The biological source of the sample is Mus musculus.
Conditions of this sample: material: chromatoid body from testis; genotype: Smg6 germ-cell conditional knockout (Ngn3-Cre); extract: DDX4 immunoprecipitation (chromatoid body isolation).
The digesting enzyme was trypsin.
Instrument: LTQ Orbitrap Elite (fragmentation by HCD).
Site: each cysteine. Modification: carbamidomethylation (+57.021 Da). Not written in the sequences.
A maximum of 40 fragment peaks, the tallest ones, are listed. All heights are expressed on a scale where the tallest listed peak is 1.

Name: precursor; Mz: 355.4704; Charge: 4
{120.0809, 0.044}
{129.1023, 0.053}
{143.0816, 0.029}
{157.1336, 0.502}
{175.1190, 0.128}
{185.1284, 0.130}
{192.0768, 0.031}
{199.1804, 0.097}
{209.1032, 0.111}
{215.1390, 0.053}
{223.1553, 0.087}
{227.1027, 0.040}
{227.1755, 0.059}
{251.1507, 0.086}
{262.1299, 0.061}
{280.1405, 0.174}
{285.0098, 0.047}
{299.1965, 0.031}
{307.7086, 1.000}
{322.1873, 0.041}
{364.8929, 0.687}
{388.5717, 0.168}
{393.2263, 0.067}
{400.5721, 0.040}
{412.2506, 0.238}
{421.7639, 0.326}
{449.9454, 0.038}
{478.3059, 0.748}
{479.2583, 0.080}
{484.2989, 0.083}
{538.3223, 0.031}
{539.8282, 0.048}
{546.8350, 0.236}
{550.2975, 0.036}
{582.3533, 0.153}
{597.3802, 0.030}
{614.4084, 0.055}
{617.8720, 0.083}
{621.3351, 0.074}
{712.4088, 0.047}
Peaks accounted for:
y(1) 175.1190
y(5) 614.4084
y(5)++ 307.7086
y(7)++ 421.7639
y(8)++ 478.3059
y(9)++ 546.8350
y(9)+++ 364.8929
y(10)++ 582.3533
y(10)+++ 388.5717
y(11)++ 617.8720
y(11)+++ 412.2506
y(12)+++ 449.9454
b(2) 185.1284
y(4)-NH3 484.2989
y(5)-NH3 597.3802
y(5)-NH3++ 299.1965
y(6)-NH3 712.4088
y(9)-NH3++ 538.3223
a(2) 157.1336
int AA 143.0816
int LL-CO 199.1804
int AH 209.1032
int HL-CO 223.1553
int LL 227.1755
int HL 251.1507
int AAH 280.1405
int AHL 322.1873
int LAAH 393.2263
int HLLD 479.2583
Candidates, best first:
  ALAAHLLDLGLRR (secure)
Mods: none
Chemical formula: C63H111N21O16
Calculated mass: 1417.8518 Da
Precursor error: +0.5 ppm
Share of listed intensity explained: 91%
Cleavages seen: 8 of 12
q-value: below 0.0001
Observed mass: 1417.852 Da
Order taken from the database: L7-D8, L9-R12